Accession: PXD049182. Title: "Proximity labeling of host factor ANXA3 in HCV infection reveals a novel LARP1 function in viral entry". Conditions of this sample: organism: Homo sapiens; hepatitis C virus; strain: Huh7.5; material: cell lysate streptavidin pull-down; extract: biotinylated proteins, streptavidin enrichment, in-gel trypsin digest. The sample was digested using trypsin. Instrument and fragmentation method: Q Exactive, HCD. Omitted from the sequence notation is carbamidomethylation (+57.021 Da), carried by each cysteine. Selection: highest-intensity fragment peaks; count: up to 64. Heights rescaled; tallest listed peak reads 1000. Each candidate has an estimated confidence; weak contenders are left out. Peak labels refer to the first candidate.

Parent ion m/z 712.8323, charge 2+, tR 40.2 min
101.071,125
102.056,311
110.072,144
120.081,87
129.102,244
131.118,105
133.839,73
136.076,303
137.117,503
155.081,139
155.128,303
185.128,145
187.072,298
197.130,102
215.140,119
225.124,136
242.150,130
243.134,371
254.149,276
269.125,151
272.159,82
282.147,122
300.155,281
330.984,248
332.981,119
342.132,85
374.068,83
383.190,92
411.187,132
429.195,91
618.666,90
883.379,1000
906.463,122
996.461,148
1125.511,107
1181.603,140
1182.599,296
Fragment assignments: y1 +K[Label:13C(6)15N(2)] (155.128), y7 (883.379), y8 +L (996.461), y9 +E (1125.511), b2 +EG (187.072), b3 +L (300.155), b4 +E (429.195), y1-H2O (137.117), b3-H2O (282.147), b4-H2O (411.187), a1 (102.056), a3 (272.159), internal PED (342.132)
Peptide call: EGLELPEDEEEK[Label:13C(6)15N(2)]
Assignment confidence: 0.90
Monoisotopic mass: 1423.6446 Da; Precursor error: +3.8 ppm; Cleavages seen: 5 of 11; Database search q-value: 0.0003; Precursor neutral mass: 1423.650 Da